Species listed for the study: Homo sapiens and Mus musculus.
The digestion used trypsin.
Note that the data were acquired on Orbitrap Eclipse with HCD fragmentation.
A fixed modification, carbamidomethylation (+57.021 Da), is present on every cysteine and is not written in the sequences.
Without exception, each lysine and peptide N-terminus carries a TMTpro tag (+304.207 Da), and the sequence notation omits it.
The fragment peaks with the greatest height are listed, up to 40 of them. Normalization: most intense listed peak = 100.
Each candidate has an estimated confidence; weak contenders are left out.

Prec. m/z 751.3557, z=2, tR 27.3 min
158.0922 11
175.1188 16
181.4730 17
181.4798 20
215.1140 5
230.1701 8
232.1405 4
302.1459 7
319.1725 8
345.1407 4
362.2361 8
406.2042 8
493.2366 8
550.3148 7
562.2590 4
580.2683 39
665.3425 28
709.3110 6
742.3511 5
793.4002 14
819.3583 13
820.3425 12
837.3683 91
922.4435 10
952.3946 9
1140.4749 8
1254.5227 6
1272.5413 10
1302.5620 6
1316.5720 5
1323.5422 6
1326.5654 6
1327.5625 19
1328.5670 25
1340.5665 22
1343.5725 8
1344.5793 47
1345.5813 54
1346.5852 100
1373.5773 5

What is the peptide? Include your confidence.
1) GSTDQESSSSGR - very strong, 99%

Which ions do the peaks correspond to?
175.1188 is y1, 232.1405 is y2, 319.1725 is y3, 406.2042 is y4, 493.2366 is y5, 580.2683 is y6, 709.3110 is y7, 837.3683 is y8, 952.3946 is y9, 1140.4749 is y11, 362.2361 is b1, 550.3148 is b3, 665.3425 is b4, 793.4002 is b5, 922.4435 is b6, 158.0922 is y1-NH3, 215.1140 is y2-NH3, 302.1459 is y3-NH3, 562.2590 is y6-H2O, 819.3583 is y8-H2O, 820.3425 is y8-NH3, 742.3511 is precursor-H2O^2, 345.1407 is internal TDQ

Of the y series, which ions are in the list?
y1, y2, y3, y4, y5, y6, y7, y8, y9 and y11.

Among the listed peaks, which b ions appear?
b1, b3, b4, b5 and b6.